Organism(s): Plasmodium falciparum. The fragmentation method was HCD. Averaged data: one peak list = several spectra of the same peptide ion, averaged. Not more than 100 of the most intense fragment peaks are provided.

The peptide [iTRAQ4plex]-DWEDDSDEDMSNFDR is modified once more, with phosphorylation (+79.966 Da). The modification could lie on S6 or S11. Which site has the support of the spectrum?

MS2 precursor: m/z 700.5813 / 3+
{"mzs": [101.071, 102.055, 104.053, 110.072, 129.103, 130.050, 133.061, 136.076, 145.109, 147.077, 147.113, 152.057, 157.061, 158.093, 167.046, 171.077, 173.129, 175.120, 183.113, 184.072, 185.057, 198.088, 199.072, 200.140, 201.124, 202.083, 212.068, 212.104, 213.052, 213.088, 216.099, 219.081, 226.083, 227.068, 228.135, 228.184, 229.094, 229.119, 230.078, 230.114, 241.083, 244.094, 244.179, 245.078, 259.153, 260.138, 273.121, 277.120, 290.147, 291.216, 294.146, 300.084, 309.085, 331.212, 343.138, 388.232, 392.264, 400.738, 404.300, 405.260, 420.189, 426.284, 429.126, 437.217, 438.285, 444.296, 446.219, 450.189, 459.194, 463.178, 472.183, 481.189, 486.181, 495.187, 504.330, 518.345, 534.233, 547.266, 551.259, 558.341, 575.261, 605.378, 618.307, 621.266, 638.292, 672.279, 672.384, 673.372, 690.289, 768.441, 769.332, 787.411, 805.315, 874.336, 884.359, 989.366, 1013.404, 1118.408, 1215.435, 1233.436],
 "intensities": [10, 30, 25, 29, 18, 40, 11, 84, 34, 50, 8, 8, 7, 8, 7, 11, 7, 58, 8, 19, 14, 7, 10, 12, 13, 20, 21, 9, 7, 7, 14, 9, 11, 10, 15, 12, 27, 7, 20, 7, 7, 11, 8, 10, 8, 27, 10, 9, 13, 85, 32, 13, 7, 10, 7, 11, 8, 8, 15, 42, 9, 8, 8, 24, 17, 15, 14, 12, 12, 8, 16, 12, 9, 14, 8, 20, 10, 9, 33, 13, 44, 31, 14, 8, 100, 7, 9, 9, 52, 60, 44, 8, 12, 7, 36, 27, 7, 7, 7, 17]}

Result: site S6, [iTRAQ4plex]-DWEDDS[Phospho]DEDMSNFDR. Ion(s) y5 at 638.292, y6 at 769.332 and y7 at 884.359: match for S6, no match for S11.

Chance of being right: 0.99
Annotated peaks: imm. E = 102.055; imm. M = 104.053; cleaved tag = 145.109; y1-NH3 = 158.093; y1 = 175.120; b1 = 260.138; y2-NH3 = 273.121; y2 = 290.147; y3-NH3 = 420.189; y3 = 437.217; b2 = 446.219; y4-NH3 = 534.233; a3 = 547.266; y4 = 551.259; b3 = 575.261; y5-NH3 = 621.266; y5 = 638.292; b4-H2O = 672.279; b4 = 690.289; y6 = 769.332; b5 = 805.315; b6-H3PO4 = 874.336; y7 = 884.359; b7-H3PO4 = 989.366; y8 = 1013.404; b8-H3PO4 = 1118.408; b9-H3PO4 = 1233.436